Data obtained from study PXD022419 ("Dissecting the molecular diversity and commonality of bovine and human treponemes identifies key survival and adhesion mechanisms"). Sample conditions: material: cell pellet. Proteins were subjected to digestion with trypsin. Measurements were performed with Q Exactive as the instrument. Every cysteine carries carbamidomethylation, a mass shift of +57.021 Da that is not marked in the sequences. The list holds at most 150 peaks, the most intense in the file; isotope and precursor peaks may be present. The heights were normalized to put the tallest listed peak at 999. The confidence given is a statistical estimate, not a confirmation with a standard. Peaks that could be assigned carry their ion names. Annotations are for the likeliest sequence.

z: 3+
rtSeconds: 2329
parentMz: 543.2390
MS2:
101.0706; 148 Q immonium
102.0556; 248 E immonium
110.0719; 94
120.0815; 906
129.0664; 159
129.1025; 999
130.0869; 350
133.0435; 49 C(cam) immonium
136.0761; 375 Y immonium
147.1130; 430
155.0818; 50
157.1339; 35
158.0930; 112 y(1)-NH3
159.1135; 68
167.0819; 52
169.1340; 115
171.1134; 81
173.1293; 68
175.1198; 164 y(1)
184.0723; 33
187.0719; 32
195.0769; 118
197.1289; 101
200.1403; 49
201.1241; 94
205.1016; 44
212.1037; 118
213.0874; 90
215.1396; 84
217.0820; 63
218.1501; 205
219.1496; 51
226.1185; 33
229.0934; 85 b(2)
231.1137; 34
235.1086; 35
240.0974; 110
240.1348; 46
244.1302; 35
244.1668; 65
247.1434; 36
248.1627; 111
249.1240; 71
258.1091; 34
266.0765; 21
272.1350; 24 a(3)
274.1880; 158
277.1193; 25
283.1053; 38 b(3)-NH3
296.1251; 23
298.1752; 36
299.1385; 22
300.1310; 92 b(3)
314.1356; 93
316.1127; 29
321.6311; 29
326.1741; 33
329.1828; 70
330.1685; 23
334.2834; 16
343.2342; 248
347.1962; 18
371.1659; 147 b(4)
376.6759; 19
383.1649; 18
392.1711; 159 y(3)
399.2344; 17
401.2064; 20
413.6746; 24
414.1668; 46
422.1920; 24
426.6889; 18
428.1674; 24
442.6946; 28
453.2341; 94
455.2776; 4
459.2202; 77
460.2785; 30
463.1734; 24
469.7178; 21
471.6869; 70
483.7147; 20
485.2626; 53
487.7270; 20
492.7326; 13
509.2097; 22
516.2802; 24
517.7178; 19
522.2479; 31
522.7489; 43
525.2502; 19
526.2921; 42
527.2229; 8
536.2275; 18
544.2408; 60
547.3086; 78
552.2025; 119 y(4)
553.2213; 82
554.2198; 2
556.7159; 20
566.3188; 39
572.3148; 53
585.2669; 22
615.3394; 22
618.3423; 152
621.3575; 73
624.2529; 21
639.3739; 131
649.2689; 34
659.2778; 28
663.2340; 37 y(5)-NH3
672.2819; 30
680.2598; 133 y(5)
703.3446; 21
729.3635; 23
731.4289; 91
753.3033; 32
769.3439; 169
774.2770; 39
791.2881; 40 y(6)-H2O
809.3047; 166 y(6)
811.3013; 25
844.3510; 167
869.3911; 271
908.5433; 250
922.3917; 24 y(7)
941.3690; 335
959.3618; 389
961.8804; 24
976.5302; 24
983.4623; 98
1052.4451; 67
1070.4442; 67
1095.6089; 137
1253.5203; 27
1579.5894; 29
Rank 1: NNAAATYLEQCGCR
Confidence: 90%
Elemental formula: C64H102N22O24S2
Monoisotopic mass: 1626.6879 Da
Mass error: +4.5 ppm
Matched intensity: 18%
Bonds covered: 9 of 13
Source protein: Histidine--tRNA ligase (hisS, A0AA87NP12)
Observed mass: 1626.695 Da
Residues the ladder does not order: A5-Y7, G12-C13
Further peaks fit a co-eluting peptide: QEPTDAEKLASLEAK, charge 3, m/z 543.95; its peaks: y(1) 147.1130, y(2) 218.1501, b(2) 258.1091, y(4) 460.2785, y(5) 547.3086, y(6) 618.3423, y(7) 731.4289